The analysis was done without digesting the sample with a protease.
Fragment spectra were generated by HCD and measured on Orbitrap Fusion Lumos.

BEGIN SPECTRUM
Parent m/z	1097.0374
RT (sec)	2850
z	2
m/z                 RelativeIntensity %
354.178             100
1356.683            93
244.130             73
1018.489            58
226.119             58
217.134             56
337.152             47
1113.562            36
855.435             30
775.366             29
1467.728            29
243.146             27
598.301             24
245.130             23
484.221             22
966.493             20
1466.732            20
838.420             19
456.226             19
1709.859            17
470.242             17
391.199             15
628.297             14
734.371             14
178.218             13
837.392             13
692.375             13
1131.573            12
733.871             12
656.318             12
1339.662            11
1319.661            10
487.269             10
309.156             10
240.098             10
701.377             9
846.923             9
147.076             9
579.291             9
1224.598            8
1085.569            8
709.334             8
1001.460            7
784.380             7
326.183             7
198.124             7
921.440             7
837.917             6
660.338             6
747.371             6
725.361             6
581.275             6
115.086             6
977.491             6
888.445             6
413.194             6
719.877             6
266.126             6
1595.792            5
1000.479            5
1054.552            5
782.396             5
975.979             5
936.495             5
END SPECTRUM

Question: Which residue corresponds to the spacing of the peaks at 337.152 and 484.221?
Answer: Here the gap is 147.069, a match for phenylalanine (F) with its residue mass of 147.068.

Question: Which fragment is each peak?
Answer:
mz,ion
147.076,y1
217.134,internal PF-CO
226.119,y2-H2O
240.098,b2
244.130,y2
245.130,internal PF
266.126,internal HQ
309.156,a3
337.152,b3
354.178,internal PQQ
391.199,y3
413.194,internal HQF
456.226,a4
470.242,internal QPFP
484.221,b4
579.291,internal PQQPQ
581.275,b5
598.301,internal PFPQQ
628.297,internal PHQHQ
656.318,y5
692.375,internal PQQPQL
701.377,internal PQLPHQ
709.334,b6
775.366,internal PHQHQF
784.380,y6
837.392,b7
837.917,b14++
846.923,y14-NH3++
855.435,y14++
921.440,y7
977.491,y16++
1001.460,y8-NH3
1018.489,y8
1131.573,y9
1339.662,y11-NH3
1356.683,y11
1467.728,y12-NH3
1595.792,y13-NH3
1709.859,y14

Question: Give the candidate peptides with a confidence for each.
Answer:
#1 [Gln->pyro-Glu]-QQPFPQQPQLPHQHQFPQ	0.99

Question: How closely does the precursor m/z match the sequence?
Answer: theoretical_mz=1097.0349; error=+2.3 ppm.